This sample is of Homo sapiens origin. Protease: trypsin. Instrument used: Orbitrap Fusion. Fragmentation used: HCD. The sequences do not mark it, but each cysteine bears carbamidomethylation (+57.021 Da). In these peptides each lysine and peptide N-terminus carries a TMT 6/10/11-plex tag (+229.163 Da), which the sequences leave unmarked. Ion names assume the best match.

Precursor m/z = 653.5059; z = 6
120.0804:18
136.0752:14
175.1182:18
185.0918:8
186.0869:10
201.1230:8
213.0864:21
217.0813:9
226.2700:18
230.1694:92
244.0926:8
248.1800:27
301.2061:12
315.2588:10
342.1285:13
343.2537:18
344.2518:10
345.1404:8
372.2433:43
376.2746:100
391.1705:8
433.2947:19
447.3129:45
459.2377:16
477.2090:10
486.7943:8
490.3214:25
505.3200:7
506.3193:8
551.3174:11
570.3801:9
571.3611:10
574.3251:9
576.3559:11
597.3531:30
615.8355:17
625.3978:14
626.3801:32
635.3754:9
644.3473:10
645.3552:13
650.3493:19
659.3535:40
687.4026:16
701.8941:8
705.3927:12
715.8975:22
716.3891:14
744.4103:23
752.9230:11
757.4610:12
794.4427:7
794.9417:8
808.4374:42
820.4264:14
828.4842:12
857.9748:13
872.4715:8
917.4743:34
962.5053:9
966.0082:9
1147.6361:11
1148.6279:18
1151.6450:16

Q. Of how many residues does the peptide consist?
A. Peptide length = 29 residues.

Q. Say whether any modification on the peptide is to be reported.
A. No, none to report.

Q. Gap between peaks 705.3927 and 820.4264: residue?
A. The spacing comes out at 115.0337. That corresponds to aspartate (D), residue mass 115.0269.

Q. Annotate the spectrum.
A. 230.1694 [tag ion], 342.1285 [int PDE], 345.1404 [int TDQ], 376.2746 [y1], 447.3129 [y2], 459.2377 [y6^2+], 486.7943 [b4^2+], 551.3174 [b5^2+], 576.3559 [y3], 615.8355 [b6^2+], 650.3493 [b7-18^2+], 659.3535 [b7^2+], 705.3927 [y4], 715.8975 [b8^2+], 744.4103 [b9^2+], 808.4374 [b10^2+], 820.4264 [y5], 857.9748 [b11^2+], 917.4743 [y6], 966.0082 [b13^2+]

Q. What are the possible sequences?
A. QKQEEESLGQVTDQVEVNAQNSVPDEEAK
Confidence: 99%